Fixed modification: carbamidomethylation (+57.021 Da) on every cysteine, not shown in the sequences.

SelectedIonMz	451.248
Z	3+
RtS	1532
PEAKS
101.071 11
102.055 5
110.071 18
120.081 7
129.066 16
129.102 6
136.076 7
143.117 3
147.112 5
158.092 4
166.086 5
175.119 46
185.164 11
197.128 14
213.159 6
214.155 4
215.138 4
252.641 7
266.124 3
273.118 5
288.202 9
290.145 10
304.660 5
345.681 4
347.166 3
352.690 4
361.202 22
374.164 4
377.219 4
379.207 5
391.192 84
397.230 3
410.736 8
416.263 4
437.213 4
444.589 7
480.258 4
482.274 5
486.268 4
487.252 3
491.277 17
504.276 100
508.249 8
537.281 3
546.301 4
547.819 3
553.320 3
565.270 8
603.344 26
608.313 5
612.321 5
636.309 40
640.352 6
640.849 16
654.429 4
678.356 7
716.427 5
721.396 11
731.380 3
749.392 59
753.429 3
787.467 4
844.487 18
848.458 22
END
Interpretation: AGELHGALVITDR 0.99
Molecular formula: C58H98N18O19 | Theoretical neutral mass: 1350.7256 Da | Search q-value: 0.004 | Cleavage: one end was not made by the enzyme
Peak annotations: 101.071 a2; 102.055 imm(E); 110.071 imm(H); 129.066 b2; 158.092 y1-NH3; 175.119 y1; 185.164 int. LV-CO; 197.128 int. IT-H2O; 213.159 int. LV; 215.138 int. IT; 252.641 y4++; 266.124 int. HGA; 273.118 y2-NH3; 290.145 y2; 374.164 y3-NH3; 379.207 int. LHGA; 391.192 y3; 437.213 int. GELH; 480.258 a5; 482.274 y9-H2O++; 486.268 y4-H2O; 487.252 y4-NH3; 491.277 y9++; 504.276 y4; 508.249 b5; 547.819 y10++; 565.270 b6; 603.344 y5; 608.313 a7; 636.309 b7; 640.849 y12++; 716.427 y6; 721.396 a8; 731.380 b8-H2O; 749.392 b8; 787.467 y7; 844.487 y8; 848.458 b9

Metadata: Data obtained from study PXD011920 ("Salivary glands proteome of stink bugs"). Comparative proteomics of salivary glands from two phytophagous stink bugs, the invasive brown marmorated stink bug and the native southern green stink bug, to characterise salivary proteins potentially involved in plant-insect interactions. Salivary glands were dissected from mature females of each species and analysed by LC-MS/MS. Recorded for this sample: material: salivary glands (mature females); extract: soluble protein, trypsin digest. Enzymatic digestion was performed using trypsin. Spectra from Q Exactive Plus.